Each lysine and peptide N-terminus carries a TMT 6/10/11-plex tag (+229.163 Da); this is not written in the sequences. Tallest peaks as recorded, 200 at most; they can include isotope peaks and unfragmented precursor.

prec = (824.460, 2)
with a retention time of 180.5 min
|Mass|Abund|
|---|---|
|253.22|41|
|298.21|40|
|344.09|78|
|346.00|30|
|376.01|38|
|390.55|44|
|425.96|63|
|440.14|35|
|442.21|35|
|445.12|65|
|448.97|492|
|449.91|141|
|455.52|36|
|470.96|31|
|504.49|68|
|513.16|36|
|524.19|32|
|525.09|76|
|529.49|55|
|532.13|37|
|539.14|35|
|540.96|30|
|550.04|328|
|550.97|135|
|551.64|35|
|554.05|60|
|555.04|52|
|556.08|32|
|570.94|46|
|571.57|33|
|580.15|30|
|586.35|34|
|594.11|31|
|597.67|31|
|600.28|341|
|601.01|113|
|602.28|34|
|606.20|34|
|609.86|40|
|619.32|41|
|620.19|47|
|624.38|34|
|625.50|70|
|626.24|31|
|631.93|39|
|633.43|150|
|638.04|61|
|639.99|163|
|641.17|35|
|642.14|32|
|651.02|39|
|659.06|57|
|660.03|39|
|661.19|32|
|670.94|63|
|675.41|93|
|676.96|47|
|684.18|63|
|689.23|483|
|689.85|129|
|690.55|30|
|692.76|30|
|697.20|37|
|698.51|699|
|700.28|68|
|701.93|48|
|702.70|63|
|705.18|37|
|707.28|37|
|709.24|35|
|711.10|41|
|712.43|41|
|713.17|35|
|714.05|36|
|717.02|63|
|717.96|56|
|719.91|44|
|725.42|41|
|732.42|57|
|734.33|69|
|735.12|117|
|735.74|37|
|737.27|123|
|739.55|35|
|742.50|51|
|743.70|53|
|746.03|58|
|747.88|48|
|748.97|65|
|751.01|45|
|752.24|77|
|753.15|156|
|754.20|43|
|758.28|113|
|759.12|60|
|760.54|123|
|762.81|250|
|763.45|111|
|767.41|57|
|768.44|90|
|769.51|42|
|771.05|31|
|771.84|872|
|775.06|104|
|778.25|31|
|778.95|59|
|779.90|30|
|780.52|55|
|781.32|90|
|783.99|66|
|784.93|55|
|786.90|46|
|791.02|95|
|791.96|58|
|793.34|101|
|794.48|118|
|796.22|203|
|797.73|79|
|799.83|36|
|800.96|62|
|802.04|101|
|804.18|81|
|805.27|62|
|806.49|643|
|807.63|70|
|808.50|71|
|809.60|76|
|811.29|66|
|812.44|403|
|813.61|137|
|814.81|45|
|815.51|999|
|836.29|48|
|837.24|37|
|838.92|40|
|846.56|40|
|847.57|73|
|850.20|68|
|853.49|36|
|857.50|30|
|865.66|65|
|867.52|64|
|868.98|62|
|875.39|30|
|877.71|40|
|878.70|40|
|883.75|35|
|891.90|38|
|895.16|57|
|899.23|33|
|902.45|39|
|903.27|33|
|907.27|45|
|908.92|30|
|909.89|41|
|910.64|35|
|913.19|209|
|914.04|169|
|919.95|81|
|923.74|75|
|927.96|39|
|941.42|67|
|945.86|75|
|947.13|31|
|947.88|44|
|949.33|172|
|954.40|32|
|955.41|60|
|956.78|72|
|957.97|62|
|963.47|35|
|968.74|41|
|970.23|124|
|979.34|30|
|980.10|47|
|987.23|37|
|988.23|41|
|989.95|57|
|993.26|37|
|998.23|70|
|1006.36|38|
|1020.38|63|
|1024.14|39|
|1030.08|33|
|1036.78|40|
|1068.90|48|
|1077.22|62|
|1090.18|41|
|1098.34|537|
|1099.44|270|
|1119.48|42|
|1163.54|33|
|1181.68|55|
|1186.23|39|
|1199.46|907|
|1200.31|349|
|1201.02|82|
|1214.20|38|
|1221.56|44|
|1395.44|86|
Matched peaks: 442.21 is b2, 448.97 is y4, 449.91 is y4 isotope, 550.04 is y5, 550.97 is y5 isotope, 735.12 is y7, 794.48 is b5-H2O, 812.44 is b5, 813.61 is b5 isotope, 815.51 is precursor-H2O 2+, 836.29 is y8, 913.19 is b6, 949.33 is y9, 970.23 is b7, 1098.34 is b8, 1099.44 is b8 isotope, 1199.46 is b9, 1200.31 is b9 isotope, 1395.44 is b11
Proposed sequence: VLEQLTGQTPVFS [0.99]
Mods: only the fixed ones
Elemental formula: C72[13C]4H123N16[15N]O23
Intensity explained: 30%
Backbone bonds with an ion: 8 of 12
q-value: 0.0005
Source protein: Large ribosomal subunit protein uL5 (RPL11, P62913)
Protein positions: 39-51
Species: Homo sapiens
Neutral mass: 1646.905 Da
Order taken from the database: V1-L2, E3-Q4, P10-V11, F12-S13

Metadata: The sample originates from Homo sapiens. Sample details: strain: WM3918; material: melanoma cells; genotype: CRKL overexpression; extract: anti-V5 immunoprecipitation; multiplexed groups: V5-tagged CRKL bait (6 replicates) and untagged CRKL control (5 replicates). Proteins were subjected to digestion with trypsin. MS instrument: Orbitrap Fusion Lumos | fragmentation: CID. The fragment scans are low resolution (about ±0.5 m/z).